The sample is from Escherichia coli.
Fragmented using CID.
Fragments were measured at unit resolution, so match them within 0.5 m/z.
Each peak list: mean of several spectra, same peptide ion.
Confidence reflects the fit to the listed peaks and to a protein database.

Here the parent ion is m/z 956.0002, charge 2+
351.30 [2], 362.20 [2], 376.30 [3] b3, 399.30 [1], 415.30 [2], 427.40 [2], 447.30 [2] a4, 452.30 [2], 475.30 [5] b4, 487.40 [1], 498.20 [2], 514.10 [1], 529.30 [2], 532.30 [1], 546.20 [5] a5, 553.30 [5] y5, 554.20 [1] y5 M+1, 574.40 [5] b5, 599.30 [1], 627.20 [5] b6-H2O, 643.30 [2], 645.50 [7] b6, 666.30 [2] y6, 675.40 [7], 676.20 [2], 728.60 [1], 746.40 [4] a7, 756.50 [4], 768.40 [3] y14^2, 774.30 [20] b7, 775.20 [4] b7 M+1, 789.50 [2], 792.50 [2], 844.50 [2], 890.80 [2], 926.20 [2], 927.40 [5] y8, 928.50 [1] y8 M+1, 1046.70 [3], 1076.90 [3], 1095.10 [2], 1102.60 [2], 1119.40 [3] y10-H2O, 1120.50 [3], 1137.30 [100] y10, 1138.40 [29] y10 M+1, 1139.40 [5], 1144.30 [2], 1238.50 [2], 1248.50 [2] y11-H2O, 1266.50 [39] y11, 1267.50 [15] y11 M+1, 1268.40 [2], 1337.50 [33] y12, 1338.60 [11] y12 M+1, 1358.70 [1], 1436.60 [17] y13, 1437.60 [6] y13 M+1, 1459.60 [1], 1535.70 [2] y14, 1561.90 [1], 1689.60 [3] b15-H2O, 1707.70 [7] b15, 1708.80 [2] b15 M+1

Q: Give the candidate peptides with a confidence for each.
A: FDIVVAEPIC(cam)TLTTFGK (high, 99%)

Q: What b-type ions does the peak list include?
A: b3, b4, b5, b6, b7 and b15.

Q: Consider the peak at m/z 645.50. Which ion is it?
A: m/z 645.50 is identified as b6, representing the first 6 residues (FDIVVA), charge 1+.

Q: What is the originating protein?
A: Aminodeoxychorismate synthase component 1 (pabB, P05041), residues 46 to 62.